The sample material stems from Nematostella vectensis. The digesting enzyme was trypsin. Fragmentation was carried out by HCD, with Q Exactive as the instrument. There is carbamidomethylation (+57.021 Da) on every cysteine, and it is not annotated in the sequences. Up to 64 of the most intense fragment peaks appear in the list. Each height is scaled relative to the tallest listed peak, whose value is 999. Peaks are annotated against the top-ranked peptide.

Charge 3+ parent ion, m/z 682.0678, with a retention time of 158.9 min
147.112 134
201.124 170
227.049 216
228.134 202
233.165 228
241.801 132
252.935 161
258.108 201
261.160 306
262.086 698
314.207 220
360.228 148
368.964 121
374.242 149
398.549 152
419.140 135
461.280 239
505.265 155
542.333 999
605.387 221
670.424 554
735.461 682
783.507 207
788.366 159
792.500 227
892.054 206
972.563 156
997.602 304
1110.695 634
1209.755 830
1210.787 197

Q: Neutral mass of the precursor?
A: 2043.182 Da, the result of (m/z minus 1.00728) times 3.

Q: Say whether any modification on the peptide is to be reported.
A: Negative.

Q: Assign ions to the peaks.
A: {"y1 +K": 147.112, "y5": 542.333, "y6 +K": 670.424, "y7 +L": 783.507, "y9 +DV": 997.602, "y10 +L": 1110.695, "y11 +V": 1209.755, "y11++": 605.387, "y13++ +FI": 735.461, "y16++ +SLI": 892.054, "b2 +TC": 262.086, "internal SL": 201.124, "internal IF-CO": 233.165, "internal IF": 261.160, "internal SLI": 314.207, "internal FIV": 360.228, "internal LIF": 374.242}

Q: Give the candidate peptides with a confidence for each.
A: TCSLIFIVLDVLKPLGQK (prob. 0.99)

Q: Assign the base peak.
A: Identity of m/z 542.333: y5 - the last 5 residues (PLGQK), charge 1+.

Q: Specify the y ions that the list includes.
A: y1, y5, y6, y7, y9, y10, y11, y13 and y16.

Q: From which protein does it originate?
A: Developmentally-regulated GTP-binding protein 1 (NEMVEDRAFT_v1g208563, A7S8U7), residues 139 to 156.

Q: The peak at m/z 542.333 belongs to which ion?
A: m/z 542.333 is assigned as y5, that is, the last 5 residues (PLGQK), charge 1+.